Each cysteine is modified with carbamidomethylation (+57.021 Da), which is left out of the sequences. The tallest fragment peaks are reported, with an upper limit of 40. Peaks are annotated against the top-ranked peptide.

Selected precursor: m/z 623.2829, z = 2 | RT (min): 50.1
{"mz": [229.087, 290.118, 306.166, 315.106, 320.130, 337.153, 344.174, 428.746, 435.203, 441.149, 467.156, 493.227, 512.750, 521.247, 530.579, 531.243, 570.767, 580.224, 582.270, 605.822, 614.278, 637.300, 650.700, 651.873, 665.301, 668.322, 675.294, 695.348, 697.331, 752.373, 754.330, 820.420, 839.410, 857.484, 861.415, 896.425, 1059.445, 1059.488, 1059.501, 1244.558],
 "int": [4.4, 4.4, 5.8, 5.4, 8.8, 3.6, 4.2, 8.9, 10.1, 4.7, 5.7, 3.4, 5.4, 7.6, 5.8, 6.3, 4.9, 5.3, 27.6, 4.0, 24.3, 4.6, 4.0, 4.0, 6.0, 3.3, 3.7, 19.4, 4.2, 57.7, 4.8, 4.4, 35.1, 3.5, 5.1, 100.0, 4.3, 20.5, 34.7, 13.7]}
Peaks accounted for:
435.203 → y3 +EMR
582.270 → y4 +F
695.348 → y5 +L
752.373 → y6 +G
839.410 → y7 +S
896.425 → y8 +G
1059.488 → y9 +Y
521.247 → y9-H2O^2
614.278 → precursor-H2O^2
Plausible peptides:
* DAYGSGLFEMR (confidence 99%)
Elemental formula: C54H80N14O18S; Backbone bonds with an ion: 7 of 10; Observed mass: 1244.551 Da

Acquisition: In terms of species, the sample is from Arabidopsis thaliana. Sample conditions: material: flower buds; genotype: pPCNA1-PCNA1-TagRFP expressing; treatment: pull-down with RFP-Trap; extract: formaldehyde cross-linked RFP-Trap immunoprecipitate. The enzyme used for digestion was trypsin. Recorded on timsTOF Pro 2.